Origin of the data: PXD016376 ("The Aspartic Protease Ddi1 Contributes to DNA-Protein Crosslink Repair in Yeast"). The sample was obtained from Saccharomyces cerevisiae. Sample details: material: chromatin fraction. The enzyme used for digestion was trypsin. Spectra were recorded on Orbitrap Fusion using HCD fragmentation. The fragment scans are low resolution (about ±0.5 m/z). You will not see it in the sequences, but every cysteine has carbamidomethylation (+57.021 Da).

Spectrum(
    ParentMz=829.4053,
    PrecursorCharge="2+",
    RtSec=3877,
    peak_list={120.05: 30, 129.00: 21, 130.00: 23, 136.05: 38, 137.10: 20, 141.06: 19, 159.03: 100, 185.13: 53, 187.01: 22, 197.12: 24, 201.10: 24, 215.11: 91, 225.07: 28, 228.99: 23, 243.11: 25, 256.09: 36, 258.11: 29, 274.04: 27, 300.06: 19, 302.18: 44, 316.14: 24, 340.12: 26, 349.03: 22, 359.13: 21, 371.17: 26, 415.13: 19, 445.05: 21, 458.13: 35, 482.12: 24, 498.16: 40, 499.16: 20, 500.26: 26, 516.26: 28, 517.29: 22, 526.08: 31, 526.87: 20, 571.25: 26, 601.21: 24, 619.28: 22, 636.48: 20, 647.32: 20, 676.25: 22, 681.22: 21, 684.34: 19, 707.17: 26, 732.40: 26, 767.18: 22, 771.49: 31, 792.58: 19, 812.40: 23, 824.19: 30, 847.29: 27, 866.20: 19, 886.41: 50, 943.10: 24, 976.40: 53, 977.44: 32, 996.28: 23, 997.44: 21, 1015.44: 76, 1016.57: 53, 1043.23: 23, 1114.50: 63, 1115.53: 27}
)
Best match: EIDWVEDSLLSDTK[+8.0142]
Assignment confidence: confident, 99%
Molecular formula: C66[13C]6H112N14[15N]2O28 | Calculated monoisotopic mass: 1656.7974 Da | Error: -0.8 ppm | Intensity explained: 40% | Bond coverage: 10 of 13 | Source protein: Sister chromatid cohesion protein PDS5 (PDS5, Q04264) | Protein positions: 832-845 | Neutral mass: 1656.796 Da | Residues whose order the peaks leave open: E1-I2, D3-W4, T13-K14
Fragment matches: 159.03 immonium W, 215.11 a2, 1015.44 y9, 1114.50 y10, 1016.57 y9 iso1, 886.41 y8, 256.09 y2, 458.13 y4, 771.49 y7, 526.08 b4-H2O, 225.07 b2-H2O, 516.26 a4, 1115.53 y10 iso1, 340.12 b3-H2O, 371.17 y3, 571.25 y5, 243.11 b2, 684.34 y6